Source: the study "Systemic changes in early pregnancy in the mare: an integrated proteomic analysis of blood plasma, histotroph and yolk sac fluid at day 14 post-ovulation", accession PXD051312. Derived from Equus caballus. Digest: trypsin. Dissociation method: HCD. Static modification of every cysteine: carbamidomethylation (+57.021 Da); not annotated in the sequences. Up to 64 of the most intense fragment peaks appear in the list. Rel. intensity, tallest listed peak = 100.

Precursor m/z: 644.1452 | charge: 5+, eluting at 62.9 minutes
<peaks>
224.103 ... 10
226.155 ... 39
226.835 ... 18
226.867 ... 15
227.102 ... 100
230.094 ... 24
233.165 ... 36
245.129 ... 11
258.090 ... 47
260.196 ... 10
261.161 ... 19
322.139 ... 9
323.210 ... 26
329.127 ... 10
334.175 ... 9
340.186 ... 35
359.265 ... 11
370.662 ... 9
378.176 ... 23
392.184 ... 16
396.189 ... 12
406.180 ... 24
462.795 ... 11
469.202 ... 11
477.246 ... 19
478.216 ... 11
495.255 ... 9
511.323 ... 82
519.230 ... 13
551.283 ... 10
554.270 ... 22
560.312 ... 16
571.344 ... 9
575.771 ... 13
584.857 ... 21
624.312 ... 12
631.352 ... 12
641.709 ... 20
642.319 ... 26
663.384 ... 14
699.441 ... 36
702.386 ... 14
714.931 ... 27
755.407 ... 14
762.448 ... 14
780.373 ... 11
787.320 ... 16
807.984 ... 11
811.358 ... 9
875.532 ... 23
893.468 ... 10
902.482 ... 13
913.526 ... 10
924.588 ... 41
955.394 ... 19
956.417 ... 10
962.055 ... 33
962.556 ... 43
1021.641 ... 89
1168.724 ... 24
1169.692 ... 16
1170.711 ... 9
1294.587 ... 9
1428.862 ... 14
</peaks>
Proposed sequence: GSPCPKCPAPELPGGPSVFIFPPKPKDVLK
Confidence in the match: fairly high
PTMs: only the fixed ones
Calculated mass: 3215.6875 Da
Matched intensity: 50%
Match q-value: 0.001
Species: Equus caballus
Observed mass: 3215.690 Da
Peak annotations: 224.103 b3-H2O, 260.196 y2, 323.210 int PPK, 329.127 int CPA, 334.175 int SVF, 340.186 int PEL, 359.265 y3, 396.189 int PGGPS, 462.795 y8²⁺, 469.202 b9-H2O²⁺, 478.216 b9²⁺, 495.255 int PGGPSV, 511.323 y9²⁺, 551.283 int PELPGG, 571.344 y15³⁺, 584.857 y10²⁺, 641.709 y18³⁺, 663.384 int PPKPKD, 699.441 y6, 714.931 y12²⁺, 787.320 b7, 807.984 y14²⁺, 913.526 y17²⁺, 924.588 y8, 962.055 y18²⁺, 962.556 y18²⁺ isotope, 1021.641 y9, 1168.724 y10, 1294.587 b12, 1428.862 y12